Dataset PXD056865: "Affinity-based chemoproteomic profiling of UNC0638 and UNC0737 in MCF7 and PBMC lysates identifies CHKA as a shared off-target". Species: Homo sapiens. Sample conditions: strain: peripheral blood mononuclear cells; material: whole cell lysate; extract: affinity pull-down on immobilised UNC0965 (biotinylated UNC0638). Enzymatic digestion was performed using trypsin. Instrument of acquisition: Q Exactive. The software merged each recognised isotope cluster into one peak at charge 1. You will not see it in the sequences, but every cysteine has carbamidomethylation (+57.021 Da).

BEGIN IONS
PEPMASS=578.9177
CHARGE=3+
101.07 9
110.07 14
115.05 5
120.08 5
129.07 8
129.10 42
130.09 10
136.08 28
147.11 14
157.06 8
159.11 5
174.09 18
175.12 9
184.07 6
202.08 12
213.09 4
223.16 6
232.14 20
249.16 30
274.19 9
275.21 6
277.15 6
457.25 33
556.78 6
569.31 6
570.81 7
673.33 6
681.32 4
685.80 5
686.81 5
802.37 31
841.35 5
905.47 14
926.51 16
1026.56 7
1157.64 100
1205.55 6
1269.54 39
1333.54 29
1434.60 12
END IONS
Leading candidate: NSVTPDM(+15.99)M(+15.99)EEMYKK
Est. probability: 85%
Competing matches: none close
Mods: oxidation on M7 and oxidation on M8 | Chemical formula: C71H115N17O27S3 | Calculated monoisotopic mass: 1733.7310 Da | Bond coverage: 6 of 13 | Source protein: Large ribosomal subunit protein uL18 (RPL5, P46777) | Position in protein: 229-242 | Species: Homo sapiens | Neutral mass: 1733.731 Da | Order not fixed by the main ion series: N1-S2, P5-E10, M11-Y12
Annotated peaks: y1-H2O = 129.10; y1-NH3 = 130.09; Imm-Y = 136.08; y1 = 147.11; a2 = 174.09; b2-H2O = 184.07; b2 = 202.08; y2 = 275.21; y4 = 569.31; y5-NH3 = 681.32; y10-CH4SO = 1269.54; y10 = 1333.54; y11 = 1434.60